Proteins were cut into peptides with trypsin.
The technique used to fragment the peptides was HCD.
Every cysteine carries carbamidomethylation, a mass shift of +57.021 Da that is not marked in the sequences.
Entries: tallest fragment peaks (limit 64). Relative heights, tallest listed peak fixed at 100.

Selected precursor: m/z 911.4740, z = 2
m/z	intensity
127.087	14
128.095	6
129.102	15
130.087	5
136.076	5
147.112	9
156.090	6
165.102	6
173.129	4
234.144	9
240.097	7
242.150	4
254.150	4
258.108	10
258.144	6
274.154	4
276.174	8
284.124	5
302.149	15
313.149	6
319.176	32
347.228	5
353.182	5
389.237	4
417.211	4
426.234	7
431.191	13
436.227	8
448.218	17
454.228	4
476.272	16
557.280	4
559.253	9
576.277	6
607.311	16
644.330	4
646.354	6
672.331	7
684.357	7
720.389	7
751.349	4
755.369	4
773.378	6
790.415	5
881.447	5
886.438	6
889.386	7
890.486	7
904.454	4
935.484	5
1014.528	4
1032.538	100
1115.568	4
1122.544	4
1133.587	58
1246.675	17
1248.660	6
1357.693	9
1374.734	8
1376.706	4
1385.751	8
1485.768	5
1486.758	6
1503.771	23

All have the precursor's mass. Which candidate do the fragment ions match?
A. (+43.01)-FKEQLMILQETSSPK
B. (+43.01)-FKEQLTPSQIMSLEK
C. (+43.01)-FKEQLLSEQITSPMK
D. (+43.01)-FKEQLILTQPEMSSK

B, that is, (+43.01)-FKEQLTPSQIMSLEK. b and y ions matched in the spectrum: 8 for A, 15 for B, 8 for C and 9 for D.

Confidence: almost certain, 99%
Annotated peaks: y9+ at 1032.538, y10+ at 1133.587, b2+ at 319.176, y13+ at 1503.771, b3+ at 448.218, y11+ at 1246.675, y4+ at 476.272, y5+ at 607.311, b2-NH3+ at 302.149, y1-H2O+ at 129.102, b3-NH3+ at 431.191, internal-EQ at 258.108, y12-NH3+ at 1357.693, y1+ at 147.112, b4-NH3+ at 559.253, y12+ at 1374.734, internal-PSQI at 426.234, y6+ at 720.389, internal-EQ-H2O at 240.097, b5-NH3+ at 672.331, b6-NH3+ at 773.378, b4+ at 576.277, y2-H2O+ at 258.144, y13-NH3+ at 1486.758, internal-PSQ at 313.149, y13-H2O+ at 1485.768, y8+ at 935.484, b6+ at 790.415, y1-NH3+ at 130.087, y3+ at 389.237, y9-H2O+ at 1014.528, y10-H2O+ at 1115.568, internal-QL at 242.150